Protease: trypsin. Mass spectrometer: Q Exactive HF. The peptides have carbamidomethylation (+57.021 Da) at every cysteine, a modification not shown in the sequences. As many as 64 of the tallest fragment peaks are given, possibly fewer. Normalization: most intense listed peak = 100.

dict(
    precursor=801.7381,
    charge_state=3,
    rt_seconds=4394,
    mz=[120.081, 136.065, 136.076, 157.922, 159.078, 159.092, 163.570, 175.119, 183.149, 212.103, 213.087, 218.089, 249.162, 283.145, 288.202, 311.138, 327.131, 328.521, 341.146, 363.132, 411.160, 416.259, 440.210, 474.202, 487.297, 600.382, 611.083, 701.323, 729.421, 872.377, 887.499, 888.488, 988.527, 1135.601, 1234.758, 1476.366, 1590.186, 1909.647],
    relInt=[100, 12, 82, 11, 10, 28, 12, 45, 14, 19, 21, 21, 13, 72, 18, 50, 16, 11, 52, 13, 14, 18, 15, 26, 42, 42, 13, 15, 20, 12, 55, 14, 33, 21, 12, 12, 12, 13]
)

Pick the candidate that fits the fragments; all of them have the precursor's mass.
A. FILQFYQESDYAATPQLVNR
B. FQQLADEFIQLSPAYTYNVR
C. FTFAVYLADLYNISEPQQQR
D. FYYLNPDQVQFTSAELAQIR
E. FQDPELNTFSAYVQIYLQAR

Candidate D. Matched b and y ion counts: 1 for A, 1 for B, 1 for C, 12 for D and 2 for E.

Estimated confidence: confident
Peak assignments: 120.08 immonium F, 136.08 immonium Y, 159.08 internal SA, 175.12 y1+, 212.10 internal NP, 213.09 internal PD, 283.15 a2+, 288.20 y2+, 311.14 b2+, 327.13 internal YY, 341.15 internal PDQ, 416.26 y3+, 440.21 internal LNPD, 474.20 b3+, 487.30 y4+, 600.38 y5+, 701.32 b5+, 729.42 y6+, 887.50 y8+, 988.53 y9+, 1135.60 y10+